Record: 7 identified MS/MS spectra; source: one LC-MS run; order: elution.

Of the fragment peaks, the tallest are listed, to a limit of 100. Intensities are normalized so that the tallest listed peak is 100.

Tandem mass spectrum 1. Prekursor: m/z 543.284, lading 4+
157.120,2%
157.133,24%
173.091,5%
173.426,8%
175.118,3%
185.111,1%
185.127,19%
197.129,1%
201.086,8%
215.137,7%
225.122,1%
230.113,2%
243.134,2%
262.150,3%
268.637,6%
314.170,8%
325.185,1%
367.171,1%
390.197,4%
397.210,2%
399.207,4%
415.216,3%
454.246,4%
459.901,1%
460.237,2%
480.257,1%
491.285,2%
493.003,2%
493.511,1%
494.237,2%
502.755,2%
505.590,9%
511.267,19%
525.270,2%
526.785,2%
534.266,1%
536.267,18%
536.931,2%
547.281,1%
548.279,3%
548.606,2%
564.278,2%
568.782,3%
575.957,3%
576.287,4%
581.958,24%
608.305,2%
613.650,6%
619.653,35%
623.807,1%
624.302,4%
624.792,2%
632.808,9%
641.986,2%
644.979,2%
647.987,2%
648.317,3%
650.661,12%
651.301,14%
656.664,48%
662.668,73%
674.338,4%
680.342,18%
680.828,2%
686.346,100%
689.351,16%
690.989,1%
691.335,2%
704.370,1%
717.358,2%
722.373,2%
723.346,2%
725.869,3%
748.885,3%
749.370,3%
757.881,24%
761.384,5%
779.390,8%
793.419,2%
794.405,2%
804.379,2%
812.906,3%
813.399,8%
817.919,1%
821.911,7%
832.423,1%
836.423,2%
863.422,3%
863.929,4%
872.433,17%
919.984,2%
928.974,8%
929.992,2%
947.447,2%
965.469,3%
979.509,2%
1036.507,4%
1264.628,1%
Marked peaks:
157.133  a2
173.091  internal AE-CO
175.118  y1
185.127  b2
197.129  internal LT-H2O
201.086  internal AE
215.137  internal LT
225.122  internal EL-H2O
230.113  internal TQ
243.134  internal EL
262.150  y2
268.637  y4(2+)
314.170  b3
367.171  internal TQH
390.197  y6(2+)
397.210  b7(2+)
399.207  y3
415.216  internal AELT
454.246  y7(2+)
459.901  y11(3+)
460.237  y11(3+) iso1
480.257  internal LTQH
494.237  internal HLQD
502.755  y8-NH3(2+)
505.590  y12(3+)
511.267  y8(2+)
536.267  y4
548.279  y13(3+)
568.782  y9(2+)
581.958  y14(3+)
619.653  y15(3+)
623.807  b11-NH3(2+)
624.302  y10-NH3(2+)
632.808  y10(2+)
651.301  y5
662.668  y16(3+)
680.342  y11-H2O(2+)
686.346  y17(3+)
689.351  y11(2+)
749.370  y12-NH3(2+)
757.881  y12(2+)
761.384  y6-H2O
779.390  y6
793.419  b7
812.906  y13-H2O(2+)
813.399  y13-NH3(2+)
817.919  b14(2+)
821.911  y13(2+)
863.422  y14-H2O(2+)
863.929  y14-NH3(2+)
872.433  y14(2+)
928.974  y15(2+)
Best hit: IAELTQHLQDNKKDHHSR
Confidence in the match: very high, 99%
Formula: C91H148N32O30
Matched intensity: 78%
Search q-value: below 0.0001
Protein's organism: [Clostridium] asparagiforme
Stretches of unproven order: none

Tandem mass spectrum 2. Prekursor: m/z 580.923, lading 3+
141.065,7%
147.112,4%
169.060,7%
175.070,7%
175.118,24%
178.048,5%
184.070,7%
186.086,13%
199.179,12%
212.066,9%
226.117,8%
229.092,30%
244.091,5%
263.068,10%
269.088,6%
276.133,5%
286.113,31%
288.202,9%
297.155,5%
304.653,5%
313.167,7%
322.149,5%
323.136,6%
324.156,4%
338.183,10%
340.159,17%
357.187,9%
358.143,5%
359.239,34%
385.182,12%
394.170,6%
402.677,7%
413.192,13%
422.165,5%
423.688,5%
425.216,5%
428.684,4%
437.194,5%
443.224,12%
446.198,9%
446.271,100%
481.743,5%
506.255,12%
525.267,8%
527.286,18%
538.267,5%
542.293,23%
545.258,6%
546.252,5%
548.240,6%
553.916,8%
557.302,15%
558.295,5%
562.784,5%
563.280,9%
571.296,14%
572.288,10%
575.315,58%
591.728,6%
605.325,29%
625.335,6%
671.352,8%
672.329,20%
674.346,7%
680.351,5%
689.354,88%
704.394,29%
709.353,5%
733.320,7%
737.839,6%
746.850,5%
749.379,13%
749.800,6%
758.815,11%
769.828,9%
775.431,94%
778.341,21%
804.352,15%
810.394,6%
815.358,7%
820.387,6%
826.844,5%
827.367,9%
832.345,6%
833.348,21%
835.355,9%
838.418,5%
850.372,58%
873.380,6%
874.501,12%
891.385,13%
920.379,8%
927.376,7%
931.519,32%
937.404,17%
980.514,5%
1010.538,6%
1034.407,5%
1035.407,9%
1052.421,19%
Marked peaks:
169.060  b2-NH3
175.118  y1
186.086  b2
244.091  internal NE
263.068  internal M[+15.9949]D
288.202  y2
297.155  b3-NH3
359.239  y3
394.170  b7-NH3(2+)
402.677  b7(2+)
425.216  b4-H2O
437.194  b8-H2O(2+)
443.224  b4
446.198  b8(2+)
446.271  y4
525.267  b5-NH3
542.293  b5
557.302  y5-H2O
558.295  y5-NH3
575.315  y5
591.728  y10-NH3(2+)
671.352  y6-H2O
672.329  y6-NH3
689.354  y6
769.828  y13-NH3(2+)
778.341  y13(2+)
804.352  b7
826.844  y14-NH3(2+)
833.348  y7-NH3
835.355  y14(2+)
850.372  y7
873.380  b8-H2O
891.385  b8
920.379  y8-NH3
937.404  y8
1035.407  y9-NH3
Best hit: ANKEVM[+15.9949]DSC[+58.0055]NESALR
Confidence in the match: high, 90%
Protein's organism: Enterocloster citroniae

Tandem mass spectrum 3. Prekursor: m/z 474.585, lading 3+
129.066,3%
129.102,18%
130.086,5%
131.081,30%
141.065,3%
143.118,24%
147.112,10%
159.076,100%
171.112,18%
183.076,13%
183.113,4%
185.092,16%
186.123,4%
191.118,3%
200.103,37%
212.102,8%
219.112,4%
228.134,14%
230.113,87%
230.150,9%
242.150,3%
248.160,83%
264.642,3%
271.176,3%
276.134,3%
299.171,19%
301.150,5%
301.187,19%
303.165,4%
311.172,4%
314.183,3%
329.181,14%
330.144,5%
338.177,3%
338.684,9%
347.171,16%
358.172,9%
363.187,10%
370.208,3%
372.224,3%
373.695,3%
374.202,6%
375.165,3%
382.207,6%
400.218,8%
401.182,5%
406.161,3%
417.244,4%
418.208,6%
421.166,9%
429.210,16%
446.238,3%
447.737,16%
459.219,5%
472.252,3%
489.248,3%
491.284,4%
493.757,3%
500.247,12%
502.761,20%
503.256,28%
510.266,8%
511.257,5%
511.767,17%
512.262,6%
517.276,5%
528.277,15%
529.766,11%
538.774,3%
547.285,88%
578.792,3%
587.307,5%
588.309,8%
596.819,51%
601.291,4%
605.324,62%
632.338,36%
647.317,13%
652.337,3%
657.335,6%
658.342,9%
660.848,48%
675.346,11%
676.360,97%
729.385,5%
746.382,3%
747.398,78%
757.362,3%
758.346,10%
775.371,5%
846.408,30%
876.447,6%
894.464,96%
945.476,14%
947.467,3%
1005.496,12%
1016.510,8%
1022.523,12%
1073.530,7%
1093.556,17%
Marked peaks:
129.066  internal GA
129.102  y1-H2O
130.086  y1-NH3
131.081  a2
141.065  b2-H2O
143.118  internal AV-CO
147.112  y1
159.076  b2
171.112  internal AV
186.123  internal GK
191.118  internal FA-CO
200.103  internal AQ
212.102  b3-H2O
219.112  internal FA
228.134  internal GAV
230.113  b3
230.150  y2-H2O
242.150  internal AVA
248.160  y2
276.134  internal QF
299.171  internal VAQ
301.150  internal GKD
301.187  a4
303.165  y6(2+)
311.172  b4-H2O
314.183  internal AGGK
329.181  b4
338.684  y7(2+)
347.171  internal AQF
358.172  internal GGKD
363.187  y3
370.208  internal AVAQ
372.224  a5
374.202  y8(2+)
382.207  b5-H2O
400.218  b5
418.208  internal AQFA
446.238  internal VAQF
447.737  y9(2+)
491.284  y4
502.761  y10-H2O(2+)
503.256  y10-NH3(2+)
510.266  b6-H2O
511.767  y10(2+)
528.277  b6
538.774  y11-NH3(2+)
547.285  y11(2+)
578.792  b13-H2O(2+)
596.819  y12(2+)
605.324  y6
632.338  y13(2+)
652.337  y14-NH3(2+)
657.335  b7-H2O
660.848  y14(2+)
675.346  b7
676.360  y7
729.385  y8-H2O
746.382  b8
747.398  y8
894.464  y9
1005.496  y10-NH3
1022.523  y10
1093.556  y11
Best hit: TGAVAQFAAGGKDTK
Confidence in the match: very high, 99%
Formula: C61H100N18O21
Matched intensity: 84%
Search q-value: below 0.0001
Protein's organism: Enterocloster citroniae
Stretches of unproven order: none

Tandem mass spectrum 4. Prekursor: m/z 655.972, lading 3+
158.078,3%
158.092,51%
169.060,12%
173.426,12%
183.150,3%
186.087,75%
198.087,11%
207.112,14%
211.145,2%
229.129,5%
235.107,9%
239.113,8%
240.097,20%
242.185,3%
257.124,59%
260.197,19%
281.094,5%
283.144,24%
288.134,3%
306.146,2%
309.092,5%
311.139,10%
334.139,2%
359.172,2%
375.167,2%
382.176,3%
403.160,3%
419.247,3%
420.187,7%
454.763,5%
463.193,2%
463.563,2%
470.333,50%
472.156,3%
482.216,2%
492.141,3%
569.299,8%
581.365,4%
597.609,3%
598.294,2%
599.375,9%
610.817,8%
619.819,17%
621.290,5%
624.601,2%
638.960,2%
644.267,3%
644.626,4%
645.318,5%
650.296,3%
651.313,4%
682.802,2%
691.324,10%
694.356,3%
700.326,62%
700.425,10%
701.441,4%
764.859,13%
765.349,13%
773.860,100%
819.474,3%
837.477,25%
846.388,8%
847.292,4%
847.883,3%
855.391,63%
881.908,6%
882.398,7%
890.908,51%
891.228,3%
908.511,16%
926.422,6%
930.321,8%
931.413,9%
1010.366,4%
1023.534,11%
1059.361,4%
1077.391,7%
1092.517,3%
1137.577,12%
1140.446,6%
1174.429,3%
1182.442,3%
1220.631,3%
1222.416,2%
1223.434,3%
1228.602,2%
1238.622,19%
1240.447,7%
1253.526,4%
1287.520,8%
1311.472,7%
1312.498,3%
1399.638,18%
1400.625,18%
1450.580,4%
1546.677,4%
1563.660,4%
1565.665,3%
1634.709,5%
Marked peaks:
158.092  a2
169.060  b2-NH3
183.150  internal PL-CO
186.087  b2
207.112  internal AY-CO
211.145  internal PL
229.129  a3
235.107  internal AY
239.113  b3-H2O
240.097  b3-NH3
242.185  y2-H2O
257.124  b3
260.197  y2
281.094  internal FC[+58.0055]-CO
283.144  internal YF-CO
309.092  internal FC[+58.0055]
311.139  internal YF
382.176  internal AYF
403.160  b4-NH3
419.247  y7(2+)
420.187  b4
454.763  y8(2+)
470.333  y4
492.141  internal C[+58.0055]TND
569.299  y10(2+)
581.365  y5-H2O
599.375  y5
610.817  y11-H2O(2+)
619.819  y11(2+)
650.296  precursor-NH3(3+)
691.324  y12-H2O(2+)
700.326  y12(2+)
700.425  y6
764.859  y13-H2O(2+)
765.349  y13-NH3(2+)
773.860  y13(2+)
819.474  y7-H2O
837.477  y7
846.388  y14-H2O(2+)
855.391  y14(2+)
881.908  y15-H2O(2+)
882.398  y15-NH3(2+)
890.908  y15(2+)
908.511  y8
926.422  y16(2+)
1023.534  y9
1137.577  y10
1220.631  y11-H2O
1238.622  y11
1399.638  y12
Best hit: NAAYFC[+58.0055]TNDAHTEPLLK
Confidence in the match: high, 90%

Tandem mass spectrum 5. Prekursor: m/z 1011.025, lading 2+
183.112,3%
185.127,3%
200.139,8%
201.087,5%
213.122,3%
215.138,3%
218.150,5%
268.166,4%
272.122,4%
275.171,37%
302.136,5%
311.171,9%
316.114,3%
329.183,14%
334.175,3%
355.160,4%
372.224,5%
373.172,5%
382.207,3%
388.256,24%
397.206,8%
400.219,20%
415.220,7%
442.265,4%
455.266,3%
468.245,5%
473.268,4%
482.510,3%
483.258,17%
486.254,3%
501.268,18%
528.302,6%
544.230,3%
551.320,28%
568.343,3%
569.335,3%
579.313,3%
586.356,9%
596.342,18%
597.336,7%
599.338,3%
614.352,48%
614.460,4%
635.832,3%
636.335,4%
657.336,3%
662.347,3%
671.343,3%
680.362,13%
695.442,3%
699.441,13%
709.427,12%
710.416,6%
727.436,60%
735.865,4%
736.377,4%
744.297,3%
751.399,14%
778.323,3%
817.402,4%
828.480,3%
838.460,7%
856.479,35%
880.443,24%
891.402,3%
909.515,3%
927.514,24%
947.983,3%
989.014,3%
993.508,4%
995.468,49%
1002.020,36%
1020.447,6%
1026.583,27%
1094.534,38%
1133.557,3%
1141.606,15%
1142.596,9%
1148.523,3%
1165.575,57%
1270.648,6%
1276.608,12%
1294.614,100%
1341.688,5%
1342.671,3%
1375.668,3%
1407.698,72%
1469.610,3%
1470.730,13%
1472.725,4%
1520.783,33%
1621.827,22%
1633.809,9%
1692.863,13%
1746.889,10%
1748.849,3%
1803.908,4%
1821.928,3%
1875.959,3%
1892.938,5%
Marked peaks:
183.112  b2-NH3
200.139  b2
201.087  internal AE
215.138  internal TL
218.150  y2
272.122  internal AEA
275.171  y3
302.136  internal EAT
311.171  b3-H2O
316.114  internal DEA
329.183  b3
334.175  internal YLG
372.224  a4
373.172  internal AEAT
382.207  b4-H2O
388.256  y4
400.219  b4
415.220  internal EATL
473.268  a5
483.258  b5-H2O
501.268  b5
551.320  y5
586.356  a6
596.342  b6-H2O
614.352  b6
635.832  b12(2+)
636.335  b12(2+) iso1
662.347  y6-H2O
671.343  b13(2+)
680.362  y6
699.441  a7
709.427  b7-H2O
710.416  b7-NH3
727.436  b7
735.865  b14(2+)
751.399  y7
817.402  b15(2+)
828.480  a8
838.460  b8-H2O
856.479  b8
880.443  y8
927.514  b9
995.468  y9
1002.020  precursor-H2O(2+)
1026.583  b10
1094.534  y10
1141.606  b11
1165.575  y11
1270.648  b12
1276.608  y12-H2O
1294.614  y12
1341.688  b13
1407.698  y13
1470.730  b14
1520.783  y14
1621.827  y15
1633.809  b15
1692.863  y16
1746.889  b16
1803.908  b17
1821.928  y17
1892.938  y18
Best hit: KAEATLIEAVDEAEYLGAK
Confidence in the match: very high, 99%
Formula: C89H145N21O32
Matched intensity: 88%
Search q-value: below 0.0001
Protein's organism: Enterocloster citroniae
Stretches of unproven order: A18-K19

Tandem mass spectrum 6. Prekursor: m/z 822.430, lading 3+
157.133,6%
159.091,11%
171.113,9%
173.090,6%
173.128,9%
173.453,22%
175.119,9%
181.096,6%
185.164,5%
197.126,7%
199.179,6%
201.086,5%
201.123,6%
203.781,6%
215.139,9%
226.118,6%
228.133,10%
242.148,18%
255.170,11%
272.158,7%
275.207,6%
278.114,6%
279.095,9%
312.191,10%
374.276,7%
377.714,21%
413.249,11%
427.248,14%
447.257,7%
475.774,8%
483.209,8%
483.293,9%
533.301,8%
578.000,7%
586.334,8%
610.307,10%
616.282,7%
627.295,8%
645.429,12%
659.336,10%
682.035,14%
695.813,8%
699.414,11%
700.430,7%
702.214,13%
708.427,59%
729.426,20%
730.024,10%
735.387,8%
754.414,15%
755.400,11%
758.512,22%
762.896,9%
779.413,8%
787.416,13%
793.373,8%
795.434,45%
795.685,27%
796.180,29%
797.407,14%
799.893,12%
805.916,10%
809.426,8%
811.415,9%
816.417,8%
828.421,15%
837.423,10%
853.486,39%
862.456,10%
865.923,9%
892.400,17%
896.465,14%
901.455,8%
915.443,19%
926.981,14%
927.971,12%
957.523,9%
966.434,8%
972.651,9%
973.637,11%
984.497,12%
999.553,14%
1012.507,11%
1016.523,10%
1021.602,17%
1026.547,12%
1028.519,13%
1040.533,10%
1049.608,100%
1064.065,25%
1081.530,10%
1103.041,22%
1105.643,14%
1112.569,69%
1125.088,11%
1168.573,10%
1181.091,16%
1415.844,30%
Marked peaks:
242.148  b2
627.295  y5
797.407  y7
805.916  y15(2+)
816.417  precursor-H2O(3+)
862.456  y16(2+)
896.465  y8
926.981  y17(2+)
1040.533  y19(2+)
1112.569  y21(2+)
Best hit: LQGSNIEISEGVDKVVAVTESYK
Confidence in the match: high, 90%
Formula: C107H177N27O39
Matched intensity: 13%
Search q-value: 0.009
Stretches of unproven order: L1-Q2, G3-S4, N5-I6, S9-V15, A17-V18, T19-K23

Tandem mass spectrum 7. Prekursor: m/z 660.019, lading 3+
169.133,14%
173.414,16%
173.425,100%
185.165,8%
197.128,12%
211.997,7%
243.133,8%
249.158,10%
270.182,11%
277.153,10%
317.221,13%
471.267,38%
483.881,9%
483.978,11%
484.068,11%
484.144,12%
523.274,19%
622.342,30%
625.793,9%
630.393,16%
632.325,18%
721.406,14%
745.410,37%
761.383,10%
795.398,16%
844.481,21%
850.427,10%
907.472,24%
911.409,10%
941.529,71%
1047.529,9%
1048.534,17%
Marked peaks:
249.158  a2
277.153  b2
471.267  y8(2+)
632.325  y5
745.410  y6
795.398  b6
844.481  y7
941.529  y8
Best hit: LYIFEELEPVIEEQVK
Confidence in the match: high, 90%
Formula: C93H144N18O29
Matched intensity: 36%
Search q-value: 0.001
Protein's organism: [Clostridium] asparagiforme
Stretches of unproven order: L1-Y2, I3-E6, L7-E8, E12-K16
Looks chimeric with: AAFEEAEHAAKFAELLGEVVTSSTK (4+), giving y5 523.274, y6 622.342, y7 721.406, y9 907.472

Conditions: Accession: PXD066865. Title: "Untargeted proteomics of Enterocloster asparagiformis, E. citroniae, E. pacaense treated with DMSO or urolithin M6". The sample: material: cell lysate; treatment: vehicle (DMSO); time: 4 h. Protein digestion was performed with trypsin. Source instrument: Orbitrap Fusion.